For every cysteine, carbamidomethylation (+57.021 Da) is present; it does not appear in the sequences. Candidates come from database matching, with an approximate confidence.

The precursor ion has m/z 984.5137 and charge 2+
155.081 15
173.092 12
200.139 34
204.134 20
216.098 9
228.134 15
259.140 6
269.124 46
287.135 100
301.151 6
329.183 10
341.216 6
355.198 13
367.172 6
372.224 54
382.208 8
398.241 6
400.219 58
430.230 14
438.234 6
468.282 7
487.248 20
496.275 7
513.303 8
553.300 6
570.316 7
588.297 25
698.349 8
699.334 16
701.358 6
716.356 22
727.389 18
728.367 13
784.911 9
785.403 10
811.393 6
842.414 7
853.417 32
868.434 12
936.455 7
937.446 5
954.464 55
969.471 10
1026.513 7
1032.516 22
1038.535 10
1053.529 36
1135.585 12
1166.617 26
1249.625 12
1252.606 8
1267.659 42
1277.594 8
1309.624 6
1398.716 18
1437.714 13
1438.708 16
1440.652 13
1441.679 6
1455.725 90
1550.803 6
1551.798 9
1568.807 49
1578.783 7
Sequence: ATNILGMTLVTHQTGPEGK
Assignment confidence: 99%
Next best: none
Mods: none
Chemical formula: C84H142N24O28S
Calculated mass: 1967.0146 Da
Error: -0.9 ppm
Intensity explained: 82%
Bond coverage: 15 of 18
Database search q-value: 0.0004
Protein: Succinate--CoA ligase [ADP-forming] subunit beta (sucC, Q1LR71)
Location: 73-91
Neutral mass: 1967.013 Da
Residues the ladder does not order: A1-T2, P16-E17, G18-K19
Annotated peaks: b2-18 (155.08), b2 (173.09), int NI-28 (200.14), y2 (204.13), int TN (216.10), int NI (228.13), a3 (259.14), b3-18 (269.12), b3 (287.14), int TNI (329.18), int NIL (341.22), int THQ (367.17), a4 (372.22), b4-18 (382.21), int NILG (398.24), b4 (400.22), y4 (430.23), y5 (487.25), b5-17 (496.28), b5 (513.30), b6-17 (553.30), y6 (588.30), y7-18 (698.35), y7-17 (699.33), b7 (701.36), y7 (716.36), y14^2 (728.37), y15^2 (784.91), y8 (853.42), y9-18 (936.46), y9-17 (937.45), y9 (954.46), y10 (1053.53), y11 (1166.62), y12 (1267.66), y13 (1398.72), y14-18 (1437.71), y14-17 (1438.71), y14 (1455.73), y15-18 (1550.80), y15-18 M+1 (1551.80), y15 (1568.81)

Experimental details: Sample source (organism): Cupriavidus metallidurans CH34. The sample: medium: Tris-buffered mineral salt medium with sodium gluconate. Proteins were digested with trypsin. Setup: Orbitrap Exploris 480, HCD.